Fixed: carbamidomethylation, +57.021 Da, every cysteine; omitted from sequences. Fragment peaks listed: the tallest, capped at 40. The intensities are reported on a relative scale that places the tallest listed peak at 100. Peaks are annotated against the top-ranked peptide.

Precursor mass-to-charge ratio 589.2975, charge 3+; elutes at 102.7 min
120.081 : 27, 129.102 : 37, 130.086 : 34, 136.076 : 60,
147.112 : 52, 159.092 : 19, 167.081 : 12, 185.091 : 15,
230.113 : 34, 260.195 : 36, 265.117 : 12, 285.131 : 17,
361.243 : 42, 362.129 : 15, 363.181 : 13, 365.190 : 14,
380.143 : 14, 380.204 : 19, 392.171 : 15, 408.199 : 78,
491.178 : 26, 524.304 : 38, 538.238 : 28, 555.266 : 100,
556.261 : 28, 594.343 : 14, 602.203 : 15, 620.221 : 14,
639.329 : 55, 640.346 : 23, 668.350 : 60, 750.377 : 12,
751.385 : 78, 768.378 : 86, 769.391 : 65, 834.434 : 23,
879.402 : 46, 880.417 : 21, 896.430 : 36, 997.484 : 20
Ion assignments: 120.08 (immonium F) | 129.10 (y1-H2O) | 130.09 (y1-NH3) | 136.08 (immonium Y) | 147.11 (y1) | 230.11 (int. TQ) | 260.20 (y2) | 265.12 (int. YT) | 285.13 (int. HF) | 361.24 (y3) | 380.14 (int. DYT) | 380.20 (a3) | 408.20 (b3) | 524.30 (y4) | 538.24 (b4-NH3) | 555.27 (b4) | 639.33 (y5) | 668.35 (b5) | 751.39 (b6-H2O) | 768.38 (y6) | 769.39 (b6) | 879.40 (y7-NH3) | 896.43 (y7) | 997.48 (y8)
Likeliest peptide: (carb)-NLHFLTTQEDYTLK
P(correct): 80%
Alternative assignments: none in contention
Measured neutral mass: 1764.871 Da

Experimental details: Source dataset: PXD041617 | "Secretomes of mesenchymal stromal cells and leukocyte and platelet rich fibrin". Derived from Homo sapiens. Recorded for this sample: material: L-PRF conditioned medium; extract: conditioned medium, 3 kDa ultrafiltration. The protease used was trypsin. Spectra were acquired by HCD fragmentation; the instrument was LTQ Orbitrap Elite.